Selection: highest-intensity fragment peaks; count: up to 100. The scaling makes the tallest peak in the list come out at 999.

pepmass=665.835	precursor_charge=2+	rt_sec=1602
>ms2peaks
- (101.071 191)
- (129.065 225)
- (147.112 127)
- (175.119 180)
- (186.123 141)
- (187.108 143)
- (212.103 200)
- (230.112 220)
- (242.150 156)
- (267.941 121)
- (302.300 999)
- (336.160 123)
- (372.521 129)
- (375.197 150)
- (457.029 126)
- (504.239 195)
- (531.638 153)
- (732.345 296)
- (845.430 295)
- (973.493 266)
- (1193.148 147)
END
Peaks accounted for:
mz,ion
175.119,y1 +R
375.197,y3 +AE
504.239,y4 +E
732.345,y6 +LD
845.430,y7 +L
973.493,y8 +Q
129.065,b2 +GA
230.112,b3 +T
212.103,b3-H2O
101.071,a2
242.150,int QL
Peptide: GATQQLLDEAER
Confidence: almost certain
Mods: none
Chemical formula: C54H91N17O22
Monoisotopic mass: 1329.6525 Da
Observed mass: 1329.655 Da

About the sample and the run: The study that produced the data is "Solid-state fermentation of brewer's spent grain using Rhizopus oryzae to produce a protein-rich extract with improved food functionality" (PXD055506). Organisms in this study: Hordeum vulgare and Rhizopus arrhizus. Conditions of this sample: treatment: solid-state fermentation with Rhizopus oryzae; material: brewer's spent grain. Proteins were subjected to digestion with trypsin. Acquisition: HCD on Q Exactive HF.